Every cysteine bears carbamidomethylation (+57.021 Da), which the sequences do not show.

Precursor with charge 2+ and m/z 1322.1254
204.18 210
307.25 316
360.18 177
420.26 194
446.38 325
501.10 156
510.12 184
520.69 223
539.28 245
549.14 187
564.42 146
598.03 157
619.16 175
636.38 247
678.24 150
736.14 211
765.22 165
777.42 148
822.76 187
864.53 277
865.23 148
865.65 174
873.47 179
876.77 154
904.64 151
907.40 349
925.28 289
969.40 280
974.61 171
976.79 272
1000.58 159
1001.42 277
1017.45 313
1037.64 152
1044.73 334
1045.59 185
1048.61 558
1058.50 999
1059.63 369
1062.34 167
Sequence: RCEAFGWHTIIVDGHSVEELCK (0.99)
Molecular formula: C115H175N33O35S2; Precursor mass error: -0.3 ppm; Intensity explained: 47%; Bond coverage: 12 of 21; Protein match: Transketolase (Tkt, P40142); Location: 205-226; Species: Mus musculus; Precursor neutral mass: 2642.236 Da
Matched peaks: y(2)+ (307.25) | y(3)+ (420.26) | y(4)+ (549.14) | y(5)+ (678.24) | y(6)+ (777.42) | y(7)+ (864.53) | y(8)+ (1001.42) | y(9)+ (1058.50) | b(3)+ (446.38) | b(7)+ (907.40) | b(8)+ (1044.73) | b(12)++ (736.14) | a(5)+ (636.38) | b(8)+ M+1 (1045.59) | y(9)+ M+1 (1059.63)

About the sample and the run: organism=Mus musculus. Recorded for this sample: material: oncogene-expressing (E1A, HRas G12V) mouse embryonic fibroblasts; genotype: control shRNA (Renilla); medium: DMEM with 10% FBS. Protein cleavage by trypsin. Fragment spectra were generated by HCD and measured on Orbitrap Eclipse. Fragment masses are of low resolution, good to about 0.5 m/z.